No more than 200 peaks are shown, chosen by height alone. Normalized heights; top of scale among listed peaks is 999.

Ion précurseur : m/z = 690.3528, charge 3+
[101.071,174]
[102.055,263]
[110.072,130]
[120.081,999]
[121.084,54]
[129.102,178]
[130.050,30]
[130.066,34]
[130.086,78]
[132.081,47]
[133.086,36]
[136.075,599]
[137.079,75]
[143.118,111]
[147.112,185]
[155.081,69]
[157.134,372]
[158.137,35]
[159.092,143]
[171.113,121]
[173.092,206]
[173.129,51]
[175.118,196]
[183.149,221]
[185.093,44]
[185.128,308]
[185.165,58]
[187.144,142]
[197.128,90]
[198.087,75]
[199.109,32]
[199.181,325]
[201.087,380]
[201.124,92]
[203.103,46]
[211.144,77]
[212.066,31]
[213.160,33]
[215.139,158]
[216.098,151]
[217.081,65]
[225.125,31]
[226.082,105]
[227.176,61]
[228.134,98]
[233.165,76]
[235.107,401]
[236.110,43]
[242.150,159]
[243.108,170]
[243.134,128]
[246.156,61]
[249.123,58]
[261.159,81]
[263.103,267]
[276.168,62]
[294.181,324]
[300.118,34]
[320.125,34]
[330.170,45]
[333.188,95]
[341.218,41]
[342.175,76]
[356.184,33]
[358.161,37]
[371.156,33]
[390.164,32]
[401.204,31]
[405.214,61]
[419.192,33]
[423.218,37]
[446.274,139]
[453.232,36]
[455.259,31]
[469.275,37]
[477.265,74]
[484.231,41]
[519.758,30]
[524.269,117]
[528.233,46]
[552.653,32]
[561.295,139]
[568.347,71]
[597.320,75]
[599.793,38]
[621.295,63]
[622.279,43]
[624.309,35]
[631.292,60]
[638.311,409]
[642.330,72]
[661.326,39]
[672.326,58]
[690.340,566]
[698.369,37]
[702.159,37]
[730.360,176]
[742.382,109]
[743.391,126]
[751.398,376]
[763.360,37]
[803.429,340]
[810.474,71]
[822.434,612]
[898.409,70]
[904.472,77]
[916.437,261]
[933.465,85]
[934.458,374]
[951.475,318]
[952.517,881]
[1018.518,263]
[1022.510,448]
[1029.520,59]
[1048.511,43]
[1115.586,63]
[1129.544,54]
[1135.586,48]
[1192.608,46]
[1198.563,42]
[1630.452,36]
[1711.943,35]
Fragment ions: {"102.06": "imm. E", "120.08": "imm. F", "121.08": "imm. F M+1", "129.10": "y1-H2O", "130.09": "y1-NH3", "147.11": "y1", "157.13": "a2", "158.14": "a2 M+1", "185.13": "b2", "242.15": "int(GLA)", "276.17": "y2-H2O", "294.18": "y2", "320.13": "int(DFG)", "401.20": "b4", "405.21": "y3-H2O", "423.22": "y3", "524.27": "y4", "597.32": "b6-H2O", "621.30": "y5-NH3", "638.31": "y5", "730.36": "b7", "751.40": "y6", "822.43": "y7", "916.44": "b9-H2O", "933.47": "y8-H2O", "934.46": "b9", "951.48": "y8", "1022.51": "y9", "1029.52": "b10-H2O", "1135.59": "y10", "1192.61": "y11"}
Best hit: LATDTLDFGLAEAINTEFK, probability 0.99
PTMs: none | Elemental formula: C93H145N21O32 | Theoretical neutral mass: 2068.0365 Da | Mass error: +0.1 ppm | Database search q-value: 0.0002

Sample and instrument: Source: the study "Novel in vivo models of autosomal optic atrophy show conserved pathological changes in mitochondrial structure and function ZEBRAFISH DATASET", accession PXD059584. Biological source: Danio rerio. Experimental condition: material: larval heads. The protease used was trypsin. Instrument of acquisition: Q Exactive. Processing: isotope clusters collapsed and converted to charge 1; other peaks left as measured.